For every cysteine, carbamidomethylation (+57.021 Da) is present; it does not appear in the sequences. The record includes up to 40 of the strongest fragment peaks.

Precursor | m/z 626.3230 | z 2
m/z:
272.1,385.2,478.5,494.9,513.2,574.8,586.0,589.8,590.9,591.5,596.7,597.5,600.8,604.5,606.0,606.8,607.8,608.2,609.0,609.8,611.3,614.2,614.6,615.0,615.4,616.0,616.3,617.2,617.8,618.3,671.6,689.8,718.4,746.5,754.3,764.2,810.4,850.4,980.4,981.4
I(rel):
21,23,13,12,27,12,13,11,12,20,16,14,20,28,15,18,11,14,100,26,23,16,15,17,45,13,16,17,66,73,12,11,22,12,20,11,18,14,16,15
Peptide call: GFEATFDVLPR 0.90
Calculated mass: 1250.6295 Da
Explained intensity: 10%
Backbone bonds with an ion: 3 of 10
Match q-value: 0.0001
Precursor neutral mass: 1250.631 Da
Residues whose order the peaks leave open: G1-T5, F6-V8, P10-R11
Identified fragments:
385.2: y3
272.1: y2
617.2: precursor-H2O++
980.4: b9
746.5: y6

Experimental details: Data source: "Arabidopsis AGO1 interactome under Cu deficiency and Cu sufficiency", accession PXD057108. Organism(s): Arabidopsis thaliana. Experimental condition: strain: Col-0; material: seedlings; time: 12 days growth; extract: Strep-Tactin affinity purification of TST-AGO1 complexes. Peptides were generated by digestion with trypsin. Peptides were fragmented with CID and the spectra were recorded on Orbitrap Fusion. Low-resolution MS/MS; allow 0.5 m/z on fragment masses.